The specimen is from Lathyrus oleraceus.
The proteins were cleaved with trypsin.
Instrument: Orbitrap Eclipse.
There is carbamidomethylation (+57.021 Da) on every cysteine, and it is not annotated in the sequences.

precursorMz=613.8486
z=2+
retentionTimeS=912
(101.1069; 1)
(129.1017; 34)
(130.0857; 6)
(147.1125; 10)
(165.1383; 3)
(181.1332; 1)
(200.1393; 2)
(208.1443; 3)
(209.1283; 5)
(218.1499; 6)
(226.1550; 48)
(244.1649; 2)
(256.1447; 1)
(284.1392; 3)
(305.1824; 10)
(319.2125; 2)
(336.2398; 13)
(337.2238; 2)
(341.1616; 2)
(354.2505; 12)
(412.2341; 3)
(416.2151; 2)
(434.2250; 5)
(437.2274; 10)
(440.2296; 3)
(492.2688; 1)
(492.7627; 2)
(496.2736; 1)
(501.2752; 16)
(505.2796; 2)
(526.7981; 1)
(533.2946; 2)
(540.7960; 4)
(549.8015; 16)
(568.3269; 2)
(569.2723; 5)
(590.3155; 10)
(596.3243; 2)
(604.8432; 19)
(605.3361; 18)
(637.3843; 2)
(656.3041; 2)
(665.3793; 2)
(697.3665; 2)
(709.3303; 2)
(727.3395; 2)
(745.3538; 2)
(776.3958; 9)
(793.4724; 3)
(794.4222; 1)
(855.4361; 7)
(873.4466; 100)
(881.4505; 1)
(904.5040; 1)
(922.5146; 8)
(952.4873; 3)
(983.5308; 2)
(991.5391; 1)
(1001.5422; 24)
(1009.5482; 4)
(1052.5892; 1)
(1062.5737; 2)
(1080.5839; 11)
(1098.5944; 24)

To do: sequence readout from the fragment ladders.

With a charge of 2+, the precursor at m/z 613.8486 amounts to 1225.683 Da as a neutral molecule.

y-ion ladder, read starting at the C-terminus, from H2O plus a proton (19.018):
y1 147.1125: +128.0947 = K
y2 218.1499: +71.0374 = A
y3 305.1824: +87.0325 = S
y4 434.2250: +129.0426 = E
y5 533.2946: +99.0696 = V
y6 590.3155: +57.0209 = G
y7 776.3958: +186.0803 = W
y8 873.4466: +97.0508 = P
y9 1001.5422: +128.0956 = K
y10 1098.5944: +97.0522 = P
MH+ exceeds the last y ion by 128.10, corresponding to K

b ladder, starting at 1.007 for a proton, read from the N-terminus:
b2 226.1550: +225.1477 = a gap that may be K + P (this step gives no order)
b3 354.2505: +128.0955 = K
b5 637.3843: +283.1338 = a gap that may be P + W (this step gives no order)
b(n) 793.4724: +156.0881 = a gap that may be R, or G + V (this step gives no order)
b(n) 922.5146: +129.0422 = E
b(n) 1009.5482: +87.0336 = S
b(n) 1080.5839: +71.0357 = A
What is left from the last b ion to MH+ less water: 128.10 = K

The assignment is KPKPWGVESAK, and calculation gives its mass as 1225.682 Da.

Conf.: firm
Annotated peaks: 101.1069 (a1+) | 129.1017 (y1-H2O+) | 130.0857 (y1-NH3+) | 147.1125 (y1+) | 200.1393 (y2-H2O+) | 208.1443 (b2-H2O+) | 209.1283 (b2-NH3+) | 218.1499 (y2+) | 226.1550 (b2+) | 256.1447 (int PW-CO) | 284.1392 (int PW) | 305.1824 (y3+) | 336.2398 (b3-H2O+) | 337.2238 (b3-NH3+) | 341.1616 (int PWG) | 354.2505 (b3+) | 412.2341 (int KPW) | 416.2151 (y4-H2O+) | 434.2250 (y4+) | 437.2274 (y8++) | 440.2296 (int PWGV) | 492.2688 (y9-H2O++) | 492.7627 (y9-NH3++) | 496.2736 (b9-H2O++) | 501.2752 (y9++) | 505.2796 (b9++) | 533.2946 (y5+) | 540.7960 (b10++) | 549.8015 (y10++) | 569.2723 (int PWGVE) | 590.3155 (y6+) | 604.8432 (prec-H2O++) | 605.3361 (prec-NH3++) | 637.3843 (b5+) | 656.3041 (int PWGVES) | 665.3793 (int PKPWGV) | 776.3958 (y7+) | 793.4724 (b7+) | 855.4361 (y8-H2O+) | 873.4466 (y8+) | 904.5040 (b8-H2O+) | 922.5146 (b8+) | 983.5308 (y9-H2O+) | 991.5391 (b9-H2O+) | 1001.5422 (y9+) | 1009.5482 (b9+) | 1052.5892 (a10+) | 1062.5737 (b10-H2O+) | 1080.5839 (b10+) | 1098.5944 (y10+)